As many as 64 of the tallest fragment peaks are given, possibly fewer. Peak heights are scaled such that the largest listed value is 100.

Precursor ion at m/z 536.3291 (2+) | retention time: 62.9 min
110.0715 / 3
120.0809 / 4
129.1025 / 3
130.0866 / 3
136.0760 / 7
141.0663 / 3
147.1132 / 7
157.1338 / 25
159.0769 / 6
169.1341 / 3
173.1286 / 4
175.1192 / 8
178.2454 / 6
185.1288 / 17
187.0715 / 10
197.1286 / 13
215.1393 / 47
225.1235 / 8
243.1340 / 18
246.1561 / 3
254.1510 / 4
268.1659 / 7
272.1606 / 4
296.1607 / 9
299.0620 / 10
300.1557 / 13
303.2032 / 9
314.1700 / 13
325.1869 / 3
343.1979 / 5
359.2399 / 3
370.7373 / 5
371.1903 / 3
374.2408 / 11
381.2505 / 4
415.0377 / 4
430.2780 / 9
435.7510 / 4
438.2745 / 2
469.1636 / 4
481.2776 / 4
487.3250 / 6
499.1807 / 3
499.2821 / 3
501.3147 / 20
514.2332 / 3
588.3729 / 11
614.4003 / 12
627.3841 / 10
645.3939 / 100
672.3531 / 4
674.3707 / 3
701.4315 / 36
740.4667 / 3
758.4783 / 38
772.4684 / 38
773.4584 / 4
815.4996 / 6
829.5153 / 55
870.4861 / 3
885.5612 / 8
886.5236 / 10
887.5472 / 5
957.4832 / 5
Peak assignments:
y1 +K 147.11
y3 +GV 303.20
y4 +A 374.24
y5 +I 487.33
y6 +T 588.37
y7 +G 645.39
y8 +L 758.48
y9 +A 829.52
b2 +EL 243.13
b3 +A 314.17
y1-H2O 129.10
y1-NH3 130.09
y7-H2O 627.38
y8-H2O 740.47
y8-H2O^2 370.74
b2-H2O 225.12
b3-H2O 296.16
a2 215.14
internal-GT-H2O 141.07
internal-LA-CO 157.13
internal-GT 159.08
internal-LA 185.13
internal-LGT-H2O 254.15
internal-LGT 272.16
internal-ALGT 343.20
First choice: ELALGTIAGVK (confidence 90%)
Molecular formula: C48H86N12O15
Error: +9.4 ppm
Observed mass: 1070.644 Da

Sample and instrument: The sample analysed here came from Moorella thermoacetica ATCC 39073. The proteins were cleaved with trypsin. The fragmentation method was HCD, and the measurements were made on Orbitrap Fusion Lumos.